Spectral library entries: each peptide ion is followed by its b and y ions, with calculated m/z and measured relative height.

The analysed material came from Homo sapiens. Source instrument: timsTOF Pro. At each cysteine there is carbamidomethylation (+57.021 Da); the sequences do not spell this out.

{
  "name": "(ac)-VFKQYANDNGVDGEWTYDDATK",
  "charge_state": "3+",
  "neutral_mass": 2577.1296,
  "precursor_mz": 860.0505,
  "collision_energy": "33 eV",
  "ms2": [[590.275,100.0,"b10^2+"],[504.743,66.9,"b8^2+"],[500.225,60.7,"y8^2+"],[417.250,57.8,"b3"],[785.836,55.7,"y14^2+"],[248.160,53.6,"y2"],[319.198,52.7,"y3"],[900.371,42.3,"y16^2+"],[549.251,41.0,"y5"],[708.372,40.6,"b5"],[1017.422,38.5,"y18^2+"],[883.394,34.7,"b15^2+"],[933.918,34.3,"b16^2+"],[1081.451,33.5,"y19^2+"],[593.257,31.8,"y10^2+"],[639.809,30.5,"b11^2+"],[545.308,30.1,"b4"],[790.355,29.7,"b14^2+"],[1008.479,26.8,"b8"],[712.315,26.4,"y6"],[999.442,26.4,"y8"],[779.409,26.0,"b6"],[434.225,24.3,"y4"],[813.362,24.3,"y7"],[1185.506,24.3,"y10"],[1122.521,22.6,"b9"],[1300.533,19.3,"y11"],[1145.498,17.6,"y20^2+"],[564.746,17.2,"y9^2+"],[1579.702,17.2,"b14"],[843.350,13.0,"y15^2+"],[893.452,12.5,"b7"],[1456.623,8.8,"y13"],[1128.484,8.4,"y9"],[447.229,7.9,"b7^2+"],[1179.543,7.9,"b10"]]
}

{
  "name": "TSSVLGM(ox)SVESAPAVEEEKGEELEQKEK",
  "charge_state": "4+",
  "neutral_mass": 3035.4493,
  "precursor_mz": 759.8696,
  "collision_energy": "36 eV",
  "ms2": [[936.465,100.0,"y16^2+"],[692.328,88.6,"b7"],[545.275,87.4,"y9^2+"],[779.360,79.7,"b8"],[903.478,73.4,"y7"],[545.293,67.1,"b6"],[276.155,22.8,"y2"],[887.939,17.7,"y15^2+"],[878.429,11.4,"b9"],[1015.500,11.4,"y18^2+"]]
}

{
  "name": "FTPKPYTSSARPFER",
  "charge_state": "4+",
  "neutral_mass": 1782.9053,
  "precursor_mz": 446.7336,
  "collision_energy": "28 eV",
  "ms2": [[655.828,100.0,"y11^2+"],[525.770,46.4,"y9^2+"],[607.302,33.4,"y10^2+"],[548.283,24.2,"y4"],[768.402,23.1,"y13^2+"],[431.730,22.4,"y7^2+"],[719.875,21.4,"y12^2+"],[949.485,21.2,"y8"],[475.246,20.7,"y8^2+"],[352.696,19.8,"y5^2+"],[304.162,16.7,"y2"],[775.421,15.3,"y6"],[1050.533,12.7,"y9"],[451.230,11.1,"y3"]]
}

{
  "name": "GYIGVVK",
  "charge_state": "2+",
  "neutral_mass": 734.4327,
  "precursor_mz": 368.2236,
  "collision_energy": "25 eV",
  "ms2": [[402.271,100.0,"y4"],[221.092,70.8,"b2"],[515.355,53.4,"y5"],[589.334,44.1,"b6"],[345.250,27.5,"y3"],[246.181,21.1,"y2"],[678.419,9.7,"y6"]]
}

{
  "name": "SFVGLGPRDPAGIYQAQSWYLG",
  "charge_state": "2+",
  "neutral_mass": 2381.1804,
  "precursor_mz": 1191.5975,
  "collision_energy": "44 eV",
  "ms2": [[625.298,100.0,"y5"],[1154.595,72.1,"b12"],[753.357,68.6,"y6"],[538.266,66.3,"y4"],[391.198,55.8,"b4"],[824.394,51.2,"y7"]]
}